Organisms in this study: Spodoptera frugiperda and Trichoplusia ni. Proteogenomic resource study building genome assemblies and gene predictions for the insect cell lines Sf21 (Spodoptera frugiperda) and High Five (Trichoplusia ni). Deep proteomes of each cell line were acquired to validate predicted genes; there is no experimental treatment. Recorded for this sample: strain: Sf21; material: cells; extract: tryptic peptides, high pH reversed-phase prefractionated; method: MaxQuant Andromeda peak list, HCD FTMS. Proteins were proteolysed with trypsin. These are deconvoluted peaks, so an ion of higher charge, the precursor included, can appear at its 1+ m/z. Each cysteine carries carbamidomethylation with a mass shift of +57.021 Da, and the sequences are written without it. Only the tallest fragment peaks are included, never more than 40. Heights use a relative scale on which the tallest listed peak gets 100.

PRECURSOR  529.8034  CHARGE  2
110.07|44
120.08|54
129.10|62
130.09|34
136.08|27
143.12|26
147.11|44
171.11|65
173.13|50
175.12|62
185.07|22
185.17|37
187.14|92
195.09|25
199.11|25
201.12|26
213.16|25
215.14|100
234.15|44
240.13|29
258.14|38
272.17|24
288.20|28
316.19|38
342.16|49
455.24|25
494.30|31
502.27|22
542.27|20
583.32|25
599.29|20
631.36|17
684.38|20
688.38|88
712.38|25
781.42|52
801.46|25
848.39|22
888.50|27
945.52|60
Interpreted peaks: 147.11 is y1 | 234.15 is y2 | 494.30 is y4 | 631.36 is y5 | 688.38 is y6 | 801.46 is y7 | 888.50 is y8 | 945.52 is y9 | 171.11 is b2 | 258.14 is b3 | 712.38 is b7 | 129.10 is y1-H2O | 130.09 is y1-NH3 | 240.13 is b3-H2O | 143.12 is a2 | 173.13 is int SI-CO | 195.09 is int GH | 201.12 is int SI | 342.16 is int GHF | 455.24 is int IGHF | 110.07 is Imm-H | 120.08 is Imm-F
Proposed sequence: LGSIGHFLSK
Chance of being right: 99%
PTMs: none
Calculated mass: 1057.5920 Da
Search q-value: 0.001
Neutral mass: 1057.592 Da
Stretches of unproven order: none